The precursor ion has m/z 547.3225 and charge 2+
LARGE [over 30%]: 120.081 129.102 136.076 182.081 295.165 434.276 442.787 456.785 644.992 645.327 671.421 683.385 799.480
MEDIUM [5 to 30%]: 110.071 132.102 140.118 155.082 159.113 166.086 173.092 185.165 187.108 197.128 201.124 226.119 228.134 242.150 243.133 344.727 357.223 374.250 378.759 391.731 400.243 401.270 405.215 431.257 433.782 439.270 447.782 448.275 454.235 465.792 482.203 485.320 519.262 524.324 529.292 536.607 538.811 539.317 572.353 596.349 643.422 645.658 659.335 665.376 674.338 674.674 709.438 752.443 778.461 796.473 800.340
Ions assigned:
182.081 y1 +Y
295.165 y2 +L
357.223 b3 +RSL
485.320 b4 +K
572.353 b5 +S
671.421 b6 +V
799.480 b7 +Q
400.243 b7(2+)
456.785 b8(2+) +L
405.215 y3-H2O
391.731 b7-NH3(2+)
447.782 b8-H2O(2+)
448.275 b8-NH3(2+)
643.422 a6
538.811 p-NH3(2+)
136.076 imm. Y
539.317 p-NH3(2+) 13C
Sequences that fit:
1. RSLKSVQLY, probability 99%
Modifications: none
Molecular formula: C49H84N14O14
Theoretical neutral mass: 1092.6291 Da
Cleavages seen: 6 of 8
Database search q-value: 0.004
From protein: Copine-8 (CPNE8, Q86YQ8)
Residues: 402-410
Species: Homo sapiens

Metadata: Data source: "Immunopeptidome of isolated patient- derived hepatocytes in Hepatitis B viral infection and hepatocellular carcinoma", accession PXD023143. Sample origin: Homo sapiens. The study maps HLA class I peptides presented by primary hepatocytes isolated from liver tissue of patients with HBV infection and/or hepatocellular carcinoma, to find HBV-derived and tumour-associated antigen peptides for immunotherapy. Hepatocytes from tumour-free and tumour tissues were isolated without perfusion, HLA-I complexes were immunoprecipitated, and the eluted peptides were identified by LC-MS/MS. Conditions of this sample: extract: HLA-I bound peptides (immunoprecipitation). Enzyme field: none; sample not digested. For these measurements the instrument was Orbitrap Fusion Lumos and fragmentation was done by HCD.